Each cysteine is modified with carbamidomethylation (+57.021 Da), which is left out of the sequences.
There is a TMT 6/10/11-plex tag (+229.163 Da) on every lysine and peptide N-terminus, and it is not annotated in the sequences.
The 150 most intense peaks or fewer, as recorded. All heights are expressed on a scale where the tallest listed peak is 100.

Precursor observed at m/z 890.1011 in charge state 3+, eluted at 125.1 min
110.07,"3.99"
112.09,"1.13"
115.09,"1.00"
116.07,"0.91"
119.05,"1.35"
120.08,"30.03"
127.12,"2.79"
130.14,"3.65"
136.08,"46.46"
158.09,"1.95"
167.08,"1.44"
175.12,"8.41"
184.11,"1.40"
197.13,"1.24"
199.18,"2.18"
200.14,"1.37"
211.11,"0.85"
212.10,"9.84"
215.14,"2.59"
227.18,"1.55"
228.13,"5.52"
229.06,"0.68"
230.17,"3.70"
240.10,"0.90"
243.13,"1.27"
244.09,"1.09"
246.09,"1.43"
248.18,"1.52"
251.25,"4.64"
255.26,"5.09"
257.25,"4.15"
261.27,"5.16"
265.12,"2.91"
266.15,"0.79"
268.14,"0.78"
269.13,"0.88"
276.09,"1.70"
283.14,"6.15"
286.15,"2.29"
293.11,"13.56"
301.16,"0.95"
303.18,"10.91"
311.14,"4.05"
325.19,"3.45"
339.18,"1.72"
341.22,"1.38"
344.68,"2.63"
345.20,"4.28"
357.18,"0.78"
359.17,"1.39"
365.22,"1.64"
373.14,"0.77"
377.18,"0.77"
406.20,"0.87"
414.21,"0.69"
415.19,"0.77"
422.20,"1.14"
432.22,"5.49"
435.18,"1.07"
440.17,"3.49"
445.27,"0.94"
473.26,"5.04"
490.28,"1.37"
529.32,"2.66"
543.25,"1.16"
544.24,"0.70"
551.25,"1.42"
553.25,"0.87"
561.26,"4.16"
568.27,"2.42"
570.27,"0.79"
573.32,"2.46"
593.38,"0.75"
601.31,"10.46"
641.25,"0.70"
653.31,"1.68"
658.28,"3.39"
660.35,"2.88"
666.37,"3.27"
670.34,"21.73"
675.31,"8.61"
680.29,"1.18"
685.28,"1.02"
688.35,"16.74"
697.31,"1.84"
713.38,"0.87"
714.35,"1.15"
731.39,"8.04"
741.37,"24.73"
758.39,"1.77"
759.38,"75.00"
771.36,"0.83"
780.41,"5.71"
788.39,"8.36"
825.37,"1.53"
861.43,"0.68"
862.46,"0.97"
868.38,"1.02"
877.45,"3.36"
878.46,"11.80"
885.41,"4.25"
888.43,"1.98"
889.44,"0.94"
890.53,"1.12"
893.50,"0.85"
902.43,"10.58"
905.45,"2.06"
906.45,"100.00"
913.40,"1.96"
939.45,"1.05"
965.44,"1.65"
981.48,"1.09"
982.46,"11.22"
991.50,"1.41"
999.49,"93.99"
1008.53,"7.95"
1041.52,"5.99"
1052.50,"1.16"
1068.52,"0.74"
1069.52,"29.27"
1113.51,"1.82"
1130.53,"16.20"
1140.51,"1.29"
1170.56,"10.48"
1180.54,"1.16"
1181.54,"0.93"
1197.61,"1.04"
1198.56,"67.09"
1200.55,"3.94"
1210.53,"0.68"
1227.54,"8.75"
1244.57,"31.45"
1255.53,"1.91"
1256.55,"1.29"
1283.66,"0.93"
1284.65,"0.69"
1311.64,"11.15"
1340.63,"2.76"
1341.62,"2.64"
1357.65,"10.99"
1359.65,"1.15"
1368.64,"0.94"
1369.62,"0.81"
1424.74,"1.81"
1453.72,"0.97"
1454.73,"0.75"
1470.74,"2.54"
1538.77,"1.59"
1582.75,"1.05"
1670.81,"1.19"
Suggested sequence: DQQSAFYEILNMPNLNEEQR - very strong
Mods: only the fixed ones | Precursor error: +0.5 ppm | Explained intensity: 87% | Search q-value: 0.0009 | Neutral mass: 2667.281 Da | Stretches of unproven order: none
Fragment matches: b6 (906.45), y8 (999.49), b5 (759.38), b8 (1198.56), imm. Y (136.08), y10 (1244.57), imm. F (120.08), b7 (1069.52), b5-H2O (741.37), b4-H2O (670.34), b4 (688.35), y9 (1130.53), YE internal (293.11), a6 (878.46), y8-NH3 (982.46), b9 (1311.64), y11 (1357.65), y2 (303.18), y7 (902.43), a8 (1170.56), b3 (601.31), PN internal (212.10), y10-NH3 (1227.54), y5 (675.31), y1 (175.12), y6 (788.39), a5 (731.39), FY-CO internal (283.14), a7 (1041.52), LN internal (228.13), y3 (432.22), b2 (473.26), b1 (345.20), y7-NH3 (885.41), y4 (561.26), FY internal (311.14), cleaved tag (230.17), tag reporter (130.14), PNL internal (325.19), y5-NH3 (658.28), YE-CO internal (265.12), a4 (660.35), tag reporter (127.12), y11-NH3 (1340.63), y11-NH3 13C (1341.62), EI-CO internal (215.14), y12 (1470.74), a3 (573.32), PNLNE internal (568.27), y2-NH3 (286.15), IL-CO internal (199.18), b6-H2O (888.43), y1-NH3 (158.09), PNLNEE internal (697.31), y9-NH3 (1113.51), b10 (1424.74), b11 (1538.77), IL internal (227.18), NM internal (246.09), PN-CO internal (184.11), LNM internal (359.17), ILN internal (341.22), LN-CO internal (200.14), EI internal (243.13), y4-H2O (543.25), b7-NH3 (1052.50), imm. R-NH3 (112.09), NE internal (244.09), y8-H2O (981.48), y13-NH3 (1582.75), y12-NH3 (1453.72), b6-H2O 13C (889.44), a2 (445.27), YEI internal (406.20), y6-NH3 (771.36), y3-NH3 (415.19), NEE internal (373.14), y12-NH3 13C (1454.73), y3-H2O (414.21)

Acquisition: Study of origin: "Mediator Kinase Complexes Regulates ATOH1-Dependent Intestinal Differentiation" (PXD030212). Taxon: Mus musculus. Sample conditions: material: small intestinal organoids. Proteins were cut into peptides with trypsin. Measurements were performed with Orbitrap Exploris 480 as the instrument.